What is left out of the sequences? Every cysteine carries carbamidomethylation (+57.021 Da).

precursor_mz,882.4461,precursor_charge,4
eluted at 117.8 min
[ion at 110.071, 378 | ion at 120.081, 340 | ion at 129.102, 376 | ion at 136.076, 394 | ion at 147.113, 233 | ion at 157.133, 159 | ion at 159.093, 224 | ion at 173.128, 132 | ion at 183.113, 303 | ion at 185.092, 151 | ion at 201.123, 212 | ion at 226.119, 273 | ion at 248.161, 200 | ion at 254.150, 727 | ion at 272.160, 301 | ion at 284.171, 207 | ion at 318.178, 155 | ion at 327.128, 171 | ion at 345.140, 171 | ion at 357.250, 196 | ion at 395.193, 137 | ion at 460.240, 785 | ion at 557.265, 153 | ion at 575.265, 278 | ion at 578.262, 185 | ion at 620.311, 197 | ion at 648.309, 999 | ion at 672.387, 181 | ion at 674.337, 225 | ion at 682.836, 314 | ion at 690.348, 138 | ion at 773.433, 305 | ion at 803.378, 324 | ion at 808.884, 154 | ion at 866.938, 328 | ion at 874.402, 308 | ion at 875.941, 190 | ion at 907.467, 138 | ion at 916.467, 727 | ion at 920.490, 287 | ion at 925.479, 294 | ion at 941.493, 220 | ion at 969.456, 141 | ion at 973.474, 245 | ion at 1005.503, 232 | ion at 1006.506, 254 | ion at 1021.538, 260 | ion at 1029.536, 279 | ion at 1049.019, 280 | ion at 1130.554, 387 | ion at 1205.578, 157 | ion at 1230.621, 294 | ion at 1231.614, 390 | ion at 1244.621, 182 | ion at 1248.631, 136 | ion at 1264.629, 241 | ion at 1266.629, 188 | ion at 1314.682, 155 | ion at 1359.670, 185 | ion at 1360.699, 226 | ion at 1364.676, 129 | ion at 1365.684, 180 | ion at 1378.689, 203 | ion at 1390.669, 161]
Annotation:
y1 +K 147.113
y2 +H 284.171
y5 +FQI 672.387
y6 +T 773.433
y7 +F 920.490
y8 +T 1021.538
y11 +GGE 1264.629
y12 +T 1365.684
b3 +ETN 345.140
b5 +FK 620.311
b15(2+) 875.941
b16(2+) +V 925.479
y1-H2O 129.102
y12-H2O(2+) 674.337
b3-H2O 327.128
b11-NH3 1231.614
b15-H2O(2+) 866.938
b16-H2O(2+) 916.467
b23-H2O(2+) 1244.621
int. GTL-H2O 254.150
int. GTL 272.160
H immonium 110.071
F immonium 120.081
Y immonium 136.076
Peptide call: ETNFKPFGTLLHTYTVPSQTGGETFTFQIHK - 0.90
Mods: none | Theoretical neutral mass: 3525.7569 Da | Precursor error: -0.4 ppm | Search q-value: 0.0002 | Protein match: Histone acetyltransferase type B catalytic subunit (Hat1, Q8BY71) | Species: Mus musculus

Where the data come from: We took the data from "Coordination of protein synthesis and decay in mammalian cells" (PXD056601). The biological material was derived from Mus musculus. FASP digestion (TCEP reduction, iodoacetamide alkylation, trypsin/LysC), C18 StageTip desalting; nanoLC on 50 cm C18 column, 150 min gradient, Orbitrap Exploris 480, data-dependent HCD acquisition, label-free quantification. Digestion protease: trypsin. Spectra were recorded on Orbitrap Exploris 480 using HCD fragmentation.